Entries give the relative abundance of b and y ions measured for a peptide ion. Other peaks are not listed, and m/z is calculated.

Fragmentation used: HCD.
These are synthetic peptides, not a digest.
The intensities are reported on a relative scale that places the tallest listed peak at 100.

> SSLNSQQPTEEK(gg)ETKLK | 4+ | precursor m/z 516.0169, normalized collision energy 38
* 147.113,46 = y1
* 175.071,28 = b2
* 260.197,36 = y2
* 288.155,6 = b3
* 388.292,15 = y3
* 402.198,24 = b4
* 430.764,4 = y6²⁺
* 439.573,6 = y10³⁺
* 489.230,25 = b5
* 489.340,30 = y4
* 495.285,6 = y7²⁺
* 559.806,7 = y8²⁺
* 610.330,29 = y9²⁺
* 617.289,10 = b6
* 618.382,27 = y5
* 658.856,100 = y10²⁺
* 745.348,4 = b7
* 860.520,20 = y6
* 989.563,20 = y7
* 1118.605,20 = y8
* 1219.653,19 = y9
* 1316.706,7 = y10

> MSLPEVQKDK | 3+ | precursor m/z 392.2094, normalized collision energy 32
* 147.113,14 = y1
* 219.080,9 = b2
* 262.140,13 = y2
* 332.164,1 = b3
* 373.706,1 = y6²⁺
* 390.235,16 = y3
* 422.232,100 = y7²⁺
* 478.774,3 = y8²⁺
* 518.293,14 = y4
* 617.362,35 = y5
* 746.404,26 = y6
* 843.457,42 = y7

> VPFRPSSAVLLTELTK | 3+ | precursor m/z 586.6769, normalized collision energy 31
* 147.113,11 = y1
* 197.128,9 = b2
* 248.160,22 = y2
* 352.713,4 = y6²⁺
* 361.245,15 = y3
* 386.211,3 = b7²⁺
* 409.255,4 = y7²⁺
* 421.730,42 = b8²⁺
* 471.264,13 = b9²⁺
* 490.287,14 = y4
* 500.298,3 = b4
* 527.806,5 = b10²⁺
* 591.335,77 = y5
* 634.872,1 = b12²⁺
* 684.383,1 = b6
* 704.419,86 = y6
* 707.917,4 = y13²⁺
* 771.415,7 = b7
* 781.451,41 = y14²⁺
* 817.503,67 = y7
* 829.977,100 = y15²⁺
* 842.452,91 = b8
* 916.571,9 = y8
* 941.520,45 = b9
* 987.608,1 = y9
* 1054.604,12 = b10
* 1258.725,2 = y12

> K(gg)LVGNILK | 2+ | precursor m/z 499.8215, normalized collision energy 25
* 147.113,22 = y1
* 260.197,14 = y2
* 356.229,34 = b2
* 373.281,3 = y3
* 455.298,32 = b3
* 487.324,3 = y4
* 512.319,1 = b4
* 544.345,49 = y5
* 626.362,6 = b5
* 643.414,100 = y6
* 739.446,23 = b6
* 756.498,19 = y7
* 852.530,24 = b7

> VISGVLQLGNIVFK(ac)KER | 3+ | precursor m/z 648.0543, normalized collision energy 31
* 175.119,3 = y1
* 213.160,19 = b2
* 300.192,2 = b3
* 304.162,2 = y2
* 357.213,11 = b4
* 456.282,4 = b5
* 538.317,1 = y8²⁺
* 566.827,10 = y9²⁺
* 623.369,18 = y10²⁺
* 687.399,15 = y11²⁺
* 743.941,39 = y12²⁺
* 749.430,14 = y5
* 793.475,5 = y13²⁺
* 821.986,14 = y14²⁺
* 848.499,18 = y6
* 865.502,100 = y15²⁺
* 922.044,8 = y16²⁺
* 961.583,6 = y7
* 981.573,1 = b10
* 1075.626,6 = y8
* 1132.647,32 = y9
* 1245.731,21 = y10
* 1373.790,8 = y11

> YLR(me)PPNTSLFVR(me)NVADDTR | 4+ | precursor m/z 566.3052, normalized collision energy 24
* 276.167,6 = y2
* 277.155,9 = b2
* 378.214,10 = b6²⁺
* 402.879,2 = y10³⁺
* 428.737,16 = b7²⁺
* 440.574,4 = y11³⁺
* 447.271,4 = b3
* 472.253,16 = b8²⁺
* 480.746,3 = y8²⁺
* 503.267,3 = y13³⁺
* 528.795,9 = b9²⁺
* 530.281,16 = y9²⁺
* 602.330,5 = b10²⁺
* 603.815,79 = y10²⁺
* 605.983,7 = y16³⁺
* 660.357,61 = y11²⁺
* 662.689,100 = y17³⁺
* 663.018,63 = b17³⁺
* 700.383,45 = y18³⁺
* 703.873,37 = y12²⁺
* 754.397,21 = y13²⁺
* 755.420,12 = b6
* 811.418,3 = y14²⁺
* 856.468,5 = b7
* 943.500,7 = b8
* 1044.547,2 = b18²⁺
* 1056.584,1 = b9

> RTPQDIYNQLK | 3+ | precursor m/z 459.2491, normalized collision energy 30
* 147.113,14 = y1
* 242.137,6 = b4²⁺
* 258.156,17 = b2
* 260.197,6 = y2
* 299.651,5 = b5²⁺
* 333.184,1 = y5²⁺
* 356.193,3 = b6²⁺
* 388.255,5 = y3
* 483.267,13 = b4
* 502.298,23 = y4
* 598.294,100 = b5
* 665.362,62 = y5
* 711.378,10 = b6
* 778.446,6 = y6
* 874.442,1 = b7
* 893.473,9 = y7

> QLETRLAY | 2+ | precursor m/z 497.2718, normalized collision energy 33
* 182.081,78 = y1
* 242.150,5 = b2
* 253.118,12 = y2
* 522.303,11 = y4
* 623.351,55 = y5
* 628.341,2 = b5
* 741.425,2 = b6
* 752.394,100 = y6
* 812.462,4 = b7

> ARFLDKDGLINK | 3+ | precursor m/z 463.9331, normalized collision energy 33
* 147.113,23 = y1
* 228.146,15 = b2
* 261.156,49 = y2
* 366.214,2 = b6²⁺
* 374.240,22 = y3
* 375.214,17 = b3
* 394.237,3 = y7²⁺
* 423.727,31 = b7²⁺
* 451.751,1 = y8²⁺
* 452.238,15 = b8²⁺
* 487.324,6 = y4
* 488.298,32 = b4
* 508.780,9 = b9²⁺
* 544.345,27 = y5
* 565.322,3 = b10²⁺
* 603.325,100 = b5
* 622.343,4 = b11²⁺
* 659.372,30 = y6
* 731.420,18 = b6
* 787.467,4 = y7
* 846.447,12 = b7
* 902.494,2 = y8
* 903.468,8 = b8
* 1016.552,8 = b9

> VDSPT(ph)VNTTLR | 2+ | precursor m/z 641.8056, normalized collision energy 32
* 175.119,21 = y1
* 215.103,38 = b2
* 288.203,6 = y2
* 302.135,12 = b3
* 389.251,12 = y3
* 490.298,16 = y4
* 491.242,49 = y8²⁺
* 534.758,20 = y9²⁺
* 604.341,100 = y5
* 703.410,37 = y6
* 981.477,6 = y8
* 1068.509,8 = y9

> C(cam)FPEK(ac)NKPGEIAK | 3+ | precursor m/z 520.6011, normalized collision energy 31
* 147.113,9 = y1
* 218.150,7 = y2
* 307.679,1 = y6²⁺
* 308.106,8 = b2
* 331.234,4 = y3
* 473.726,4 = b7²⁺
* 513.801,7 = y9²⁺
* 517.298,1 = y5
* 578.322,6 = y10²⁺
* 614.351,21 = y6
* 626.848,100 = y11²⁺
* 700.383,6 = y12²⁺
* 742.446,3 = y7
* 856.489,6 = y8
* 946.445,1 = b7
* 1026.594,5 = y9
* 1155.637,2 = y10

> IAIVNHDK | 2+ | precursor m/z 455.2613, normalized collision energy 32
* 147.113,4 = y1
* 185.128,74 = b2
* 262.140,9 = y2
* 298.213,8 = b3
* 306.659,4 = y5²⁺
* 363.201,29 = y6²⁺
* 398.719,21 = y7²⁺
* 399.199,28 = y3
* 513.242,46 = y4
* 612.310,78 = y5
* 725.394,100 = y6
* 763.410,1 = b7
* 796.431,87 = y7

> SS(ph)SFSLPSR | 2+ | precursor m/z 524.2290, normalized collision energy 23
* 175.119,2 = y1
* 255.038,10 = b2
* 262.151,4 = y2
* 342.070,2 = b3
* 353.698,3 = y6²⁺
* 359.204,100 = y3
* 397.214,3 = y7²⁺
* 472.288,26 = y4
* 489.138,5 = b4
* 559.320,69 = y5
* 576.170,2 = b5
* 689.254,1 = b6
* 706.388,29 = y6
* 793.420,17 = y7